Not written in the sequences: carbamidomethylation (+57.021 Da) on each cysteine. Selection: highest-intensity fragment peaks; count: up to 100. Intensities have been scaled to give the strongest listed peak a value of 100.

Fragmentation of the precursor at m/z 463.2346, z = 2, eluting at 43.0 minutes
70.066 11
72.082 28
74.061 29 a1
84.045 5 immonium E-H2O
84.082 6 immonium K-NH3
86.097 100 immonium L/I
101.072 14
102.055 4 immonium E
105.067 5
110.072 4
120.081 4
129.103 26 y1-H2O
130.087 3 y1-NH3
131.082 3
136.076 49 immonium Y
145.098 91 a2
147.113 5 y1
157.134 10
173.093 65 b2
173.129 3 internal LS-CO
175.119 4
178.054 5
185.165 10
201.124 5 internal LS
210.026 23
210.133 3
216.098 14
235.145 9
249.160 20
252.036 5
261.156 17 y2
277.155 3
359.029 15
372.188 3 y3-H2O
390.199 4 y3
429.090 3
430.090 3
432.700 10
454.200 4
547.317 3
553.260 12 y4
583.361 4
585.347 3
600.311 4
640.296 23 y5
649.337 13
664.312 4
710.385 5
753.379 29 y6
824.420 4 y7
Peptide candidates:
- TALSYENK: firm, 99%
Modifications: none | Precursor error: -0.7 ppm | Bond coverage: 7 of 7 | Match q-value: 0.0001 | Protein: Dual function enzyme: UDP-glucose 4-epimerase (GALE3, B8C6W7) | Residues: 270-277 | Precursor neutral mass: 924.455 Da | Order taken from the database: none

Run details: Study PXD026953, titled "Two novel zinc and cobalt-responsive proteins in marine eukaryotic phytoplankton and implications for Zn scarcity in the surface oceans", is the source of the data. Recorded for this sample: organism: Thalassiosira pseudonana; strain: CCMP1335; material: whole cells; treatment: zinc added (no cobalt); time: log phase; medium: EDTA-buffered trace metal seawater medium. Digestion: trypsin. These spectra were measured on Q Exactive.